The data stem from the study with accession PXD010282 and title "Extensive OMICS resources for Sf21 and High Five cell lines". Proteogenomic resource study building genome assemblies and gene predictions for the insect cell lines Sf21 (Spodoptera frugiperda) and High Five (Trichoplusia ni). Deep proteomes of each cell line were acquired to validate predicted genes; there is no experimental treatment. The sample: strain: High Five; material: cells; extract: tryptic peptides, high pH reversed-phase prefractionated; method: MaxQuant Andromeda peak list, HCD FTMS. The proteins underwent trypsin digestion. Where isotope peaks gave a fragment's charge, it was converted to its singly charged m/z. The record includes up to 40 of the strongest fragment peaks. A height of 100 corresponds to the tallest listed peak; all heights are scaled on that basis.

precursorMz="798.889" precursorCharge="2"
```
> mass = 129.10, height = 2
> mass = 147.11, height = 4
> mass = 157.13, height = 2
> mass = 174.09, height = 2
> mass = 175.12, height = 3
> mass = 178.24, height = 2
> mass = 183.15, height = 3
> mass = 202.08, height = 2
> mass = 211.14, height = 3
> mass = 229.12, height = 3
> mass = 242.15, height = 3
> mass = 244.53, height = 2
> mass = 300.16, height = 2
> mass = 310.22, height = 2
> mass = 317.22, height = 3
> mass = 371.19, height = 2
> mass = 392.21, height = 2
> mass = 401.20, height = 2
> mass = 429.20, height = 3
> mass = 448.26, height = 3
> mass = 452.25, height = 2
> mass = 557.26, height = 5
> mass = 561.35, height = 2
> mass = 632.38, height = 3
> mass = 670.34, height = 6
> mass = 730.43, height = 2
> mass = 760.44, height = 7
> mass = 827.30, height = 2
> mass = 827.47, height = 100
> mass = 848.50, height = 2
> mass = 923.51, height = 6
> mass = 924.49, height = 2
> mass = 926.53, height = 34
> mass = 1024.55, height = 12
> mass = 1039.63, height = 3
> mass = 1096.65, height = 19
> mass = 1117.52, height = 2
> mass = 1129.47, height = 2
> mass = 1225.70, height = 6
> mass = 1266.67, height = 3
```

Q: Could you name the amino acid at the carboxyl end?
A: The residue is lysine (K).

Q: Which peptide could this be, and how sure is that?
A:
1. NSENQTYQALMGLK (prob. 99%)

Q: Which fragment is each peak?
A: 129.10: y1-H2O+; 147.11: y1+; 174.09: a2+; 202.08: b2+; 317.22: y3+; 448.26: y4+; 561.35: y5+; 632.38: y6+; 760.44: y7+; 923.51: y8+; 1024.55: y9+; 1266.67: y11+

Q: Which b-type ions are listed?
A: b2.

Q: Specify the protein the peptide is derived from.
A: DNA repair and recombination protein RAD54-like (SFRICE_007831, A0A2H1VXF0, Spodoptera frugiperda), residues 858 to 871 (not unique: other genes encoding it, 2).

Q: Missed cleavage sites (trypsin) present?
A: None present.